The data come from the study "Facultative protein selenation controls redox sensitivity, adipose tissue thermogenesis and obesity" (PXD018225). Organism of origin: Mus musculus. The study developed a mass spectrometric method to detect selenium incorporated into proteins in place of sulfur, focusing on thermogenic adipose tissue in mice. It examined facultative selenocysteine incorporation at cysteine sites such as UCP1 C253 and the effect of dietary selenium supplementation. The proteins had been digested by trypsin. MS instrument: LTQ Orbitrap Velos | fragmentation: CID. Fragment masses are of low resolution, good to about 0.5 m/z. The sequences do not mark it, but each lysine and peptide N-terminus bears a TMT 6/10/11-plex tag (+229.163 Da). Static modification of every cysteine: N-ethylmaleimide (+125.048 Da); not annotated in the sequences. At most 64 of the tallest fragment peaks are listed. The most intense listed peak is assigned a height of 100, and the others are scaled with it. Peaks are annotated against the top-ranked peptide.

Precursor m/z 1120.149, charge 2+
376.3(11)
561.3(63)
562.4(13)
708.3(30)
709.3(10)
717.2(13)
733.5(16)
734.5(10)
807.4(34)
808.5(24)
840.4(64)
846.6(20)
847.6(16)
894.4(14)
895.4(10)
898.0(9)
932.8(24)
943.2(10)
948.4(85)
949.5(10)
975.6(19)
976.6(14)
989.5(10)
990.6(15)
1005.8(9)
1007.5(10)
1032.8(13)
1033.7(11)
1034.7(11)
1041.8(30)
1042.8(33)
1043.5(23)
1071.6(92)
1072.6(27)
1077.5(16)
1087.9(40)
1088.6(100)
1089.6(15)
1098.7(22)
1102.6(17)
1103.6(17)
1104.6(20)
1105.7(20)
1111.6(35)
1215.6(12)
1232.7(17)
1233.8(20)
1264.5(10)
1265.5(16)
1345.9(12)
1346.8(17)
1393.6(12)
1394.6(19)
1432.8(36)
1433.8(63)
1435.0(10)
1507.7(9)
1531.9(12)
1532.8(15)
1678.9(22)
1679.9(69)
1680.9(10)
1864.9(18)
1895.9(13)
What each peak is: y1 = 376.3, b3 = 561.3, b3 isotope = 562.4, b4 = 708.3, b4 isotope = 709.3, y8++ = 717.2, y2 = 733.5, b5 = 807.4, y10++ = 840.4, y3 = 846.6, b6 = 894.4, b6 isotope = 895.4, y11++ = 898.0, y12++ = 948.4, y4 = 975.6, y4 isotope = 976.6, b7-H2O = 989.5, b7 = 1007.5, y5 = 1104.6, y6 = 1232.7, b9 = 1264.5, y7 = 1345.9, b10 = 1393.6, y8 = 1432.8, y9 = 1531.9, y9 isotope = 1532.8, y10 = 1678.9
Putative IDs:
  DTDFVSLQEELKK (99%)
Molecular formula: C92[13C]12H170N19[15N]3O31; Calculated monoisotopic mass: 2238.2716 Da; Backbone bonds with an ion: 12 of 12; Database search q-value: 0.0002; Source protein: Sarcolemmal membrane-associated protein (Slmap, Q3URD3); Organism: Mus musculus; Measured neutral mass: 2238.283 Da